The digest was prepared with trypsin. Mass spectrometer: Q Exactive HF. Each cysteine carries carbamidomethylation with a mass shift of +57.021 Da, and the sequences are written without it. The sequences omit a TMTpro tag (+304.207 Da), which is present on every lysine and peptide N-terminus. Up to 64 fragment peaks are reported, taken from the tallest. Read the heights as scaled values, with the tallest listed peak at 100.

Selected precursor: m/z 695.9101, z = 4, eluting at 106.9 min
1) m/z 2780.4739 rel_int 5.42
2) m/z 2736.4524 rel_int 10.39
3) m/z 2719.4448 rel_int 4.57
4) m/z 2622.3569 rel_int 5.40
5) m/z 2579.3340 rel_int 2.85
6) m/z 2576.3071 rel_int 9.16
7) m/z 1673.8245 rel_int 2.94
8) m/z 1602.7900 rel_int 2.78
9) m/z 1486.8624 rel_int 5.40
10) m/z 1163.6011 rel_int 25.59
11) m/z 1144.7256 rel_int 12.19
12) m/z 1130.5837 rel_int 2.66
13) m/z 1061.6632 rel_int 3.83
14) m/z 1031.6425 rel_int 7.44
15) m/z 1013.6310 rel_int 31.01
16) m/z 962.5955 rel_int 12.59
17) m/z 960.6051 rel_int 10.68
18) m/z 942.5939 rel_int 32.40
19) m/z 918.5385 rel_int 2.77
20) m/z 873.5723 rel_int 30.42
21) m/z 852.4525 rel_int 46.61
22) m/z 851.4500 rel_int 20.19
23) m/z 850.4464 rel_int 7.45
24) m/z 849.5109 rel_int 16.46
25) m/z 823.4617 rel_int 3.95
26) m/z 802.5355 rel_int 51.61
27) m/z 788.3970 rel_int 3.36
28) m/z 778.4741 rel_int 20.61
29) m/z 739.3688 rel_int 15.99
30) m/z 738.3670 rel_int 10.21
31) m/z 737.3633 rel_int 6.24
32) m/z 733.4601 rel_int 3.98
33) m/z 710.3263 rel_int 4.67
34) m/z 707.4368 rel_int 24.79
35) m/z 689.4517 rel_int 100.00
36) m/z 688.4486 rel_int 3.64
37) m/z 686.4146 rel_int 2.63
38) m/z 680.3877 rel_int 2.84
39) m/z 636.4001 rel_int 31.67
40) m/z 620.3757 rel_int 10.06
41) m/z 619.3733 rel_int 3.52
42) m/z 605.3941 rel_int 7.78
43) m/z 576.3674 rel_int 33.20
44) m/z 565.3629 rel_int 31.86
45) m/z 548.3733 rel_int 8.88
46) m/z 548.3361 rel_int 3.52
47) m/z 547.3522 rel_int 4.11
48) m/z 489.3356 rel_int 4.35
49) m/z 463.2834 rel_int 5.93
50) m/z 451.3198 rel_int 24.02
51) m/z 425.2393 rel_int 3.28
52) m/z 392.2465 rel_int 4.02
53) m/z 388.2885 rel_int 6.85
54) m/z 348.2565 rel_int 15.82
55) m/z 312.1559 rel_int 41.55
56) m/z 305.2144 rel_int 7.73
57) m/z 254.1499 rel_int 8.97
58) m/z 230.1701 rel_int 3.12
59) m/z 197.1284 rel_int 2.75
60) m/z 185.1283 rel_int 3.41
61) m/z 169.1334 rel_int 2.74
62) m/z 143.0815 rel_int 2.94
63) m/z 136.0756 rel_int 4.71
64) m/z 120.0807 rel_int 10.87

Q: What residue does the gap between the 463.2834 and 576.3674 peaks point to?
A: Peak-to-peak difference 113.0840; matches leucine or isoleucine (L/I), residue mass 113.0841.

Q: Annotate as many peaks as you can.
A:
m/z 451.32: y1 +K
m/z 565.36: y2 +N
m/z 636.40: y3 +A
m/z 707.44: y4 +A
m/z 778.47: y5 +A
m/z 849.51: y6 +A
m/z 962.60: y7 +L
m/z 1061.66: y8 +V
m/z 392.25: b1 +S
m/z 463.28: b2 +A
m/z 576.37: b3 +I
m/z 689.45: b4 +L
m/z 802.54: b5 +L
m/z 873.57: b6 +A
m/z 960.61: b7 +S
m/z 1031.64: b8 +A
m/z 1144.73: b9 +L
m/z 547.35: y2-H2O
m/z 548.34: y2-NH3
m/z 619.37: y3-NH3
m/z 942.59: b7-H2O
m/z 1013.63: b8-H2O
m/z 1486.86: b12-H2O
m/z 548.37: a3
m/z 143.08: int(AA)
m/z 185.13: int(AI)
m/z 305.21: tag ion

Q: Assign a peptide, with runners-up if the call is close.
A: SAILLASALCTVGSAVLAAAANK [secure, 99%]

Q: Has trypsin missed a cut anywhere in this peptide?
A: Missed cleavages: none.

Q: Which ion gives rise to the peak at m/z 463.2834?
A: m/z 463.2834 is due to b2, that is, the first 2 residues (SA), charge 1+.

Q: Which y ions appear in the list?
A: y1, y2, y3, y4, y5, y6, y7 and y8.